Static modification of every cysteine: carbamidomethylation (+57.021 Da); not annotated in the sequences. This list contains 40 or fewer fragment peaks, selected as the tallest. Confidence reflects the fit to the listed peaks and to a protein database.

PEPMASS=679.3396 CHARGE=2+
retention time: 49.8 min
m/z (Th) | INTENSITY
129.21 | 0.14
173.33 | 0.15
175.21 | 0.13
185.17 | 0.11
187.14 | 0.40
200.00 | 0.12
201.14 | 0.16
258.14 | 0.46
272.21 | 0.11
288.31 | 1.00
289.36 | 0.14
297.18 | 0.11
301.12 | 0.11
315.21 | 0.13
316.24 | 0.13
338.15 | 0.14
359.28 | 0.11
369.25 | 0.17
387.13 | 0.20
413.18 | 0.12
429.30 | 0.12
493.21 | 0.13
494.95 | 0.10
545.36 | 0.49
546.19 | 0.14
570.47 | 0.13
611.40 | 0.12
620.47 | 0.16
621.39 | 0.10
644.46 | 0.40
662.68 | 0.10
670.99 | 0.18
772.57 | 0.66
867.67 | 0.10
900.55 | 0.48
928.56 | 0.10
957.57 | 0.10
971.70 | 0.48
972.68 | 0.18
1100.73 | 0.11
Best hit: GEAEAQQVAADIR
Conf.: confident, 99%
Modifications: none
Precursor mass error: +0.9 ppm
Explained intensity: 64%
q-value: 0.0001
Protein: 3-oxoacyl-[acyl-carrier-protein] reductase (DR_1943, Q9RT26)
Residues: 45-57
Protein's organism: Deinococcus radiodurans
Neutral mass: 1356.665 Da
Assigned peaks:
288.31	y2+
772.57	y7+
545.36	y5+
971.70	y9+
900.55	y8+
258.14	b3+
644.46	y6+
187.14	b2+
387.13	b4+
972.68	y9+ iso1
369.25	b4-H2O+
546.19	y5+ iso1
175.21	y1+
1100.73	y10+
359.28	a4+

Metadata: The protease used was trypsin. Fragmentation = HCD. Expect fragment mass errors of up to 0.5 m/z.